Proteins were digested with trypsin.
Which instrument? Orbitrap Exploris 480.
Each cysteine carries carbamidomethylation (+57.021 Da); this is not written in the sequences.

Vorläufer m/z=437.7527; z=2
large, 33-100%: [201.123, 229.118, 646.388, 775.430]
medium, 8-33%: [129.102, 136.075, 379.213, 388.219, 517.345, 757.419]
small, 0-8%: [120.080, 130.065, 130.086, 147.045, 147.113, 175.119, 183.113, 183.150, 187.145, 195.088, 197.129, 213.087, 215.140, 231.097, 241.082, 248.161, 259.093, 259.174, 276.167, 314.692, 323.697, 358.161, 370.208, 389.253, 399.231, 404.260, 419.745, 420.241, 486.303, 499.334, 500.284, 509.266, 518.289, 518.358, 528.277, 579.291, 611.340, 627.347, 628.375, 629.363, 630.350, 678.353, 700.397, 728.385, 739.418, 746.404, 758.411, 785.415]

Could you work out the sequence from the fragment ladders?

Precursor neutral mass is 873.491 Da (m/z 437.7527, charge state 2+).

y series, reading in from the C-terminus, initial value water plus a proton (19.018):
y1 147.113: +128.095 = K
y2 248.161: +101.048 = T
y3 404.260: +156.099 = R
y4 517.345: +113.085 = L/I
y5 646.388: +129.043 = E
y6 775.430: +129.042 = E
MH+ exceeds the last y ion by 99.07, corresponding to V

Reading from the N-terminal end, the b series starts at a proton (1.007):
b2 229.118: +228.111 = a gap consistent with D + L/I, or E + V, or M + P
b3 358.161: +129.043 = E
b5 627.347: +269.186 = a gap consistent with L/I + R
Final b -> MH+ less water: 229.14 = a gap consistent with K + T

The assignment is VEELRTK, and calculation gives its mass as 873.492 Da. The masses do not tell L from I, so that choice is not read from the ladders.

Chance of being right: 99%
Interpreted peaks:
mz,ion
646.388,y5
775.430,y6
201.123,a2
229.118,b2
517.345,y4
379.213,y6-H2O^2+
388.219,y6^2+
757.419,y6-H2O
129.102,y1-H2O
628.375,y5-H2O
758.411,y6-NH3
629.363,y5-NH3
147.113,y1
404.260,y3
314.692,y5-H2O^2+
323.697,y5^2+
130.086,y1-NH3
248.161,y2
358.161,b3
259.093,internal-EE
528.277,internal-EELR
627.347,b5
500.284,internal-ELRT
499.334,y4-H2O
231.097,internal-EE-CO
259.174,y4^2+
241.082,internal-EE-H2O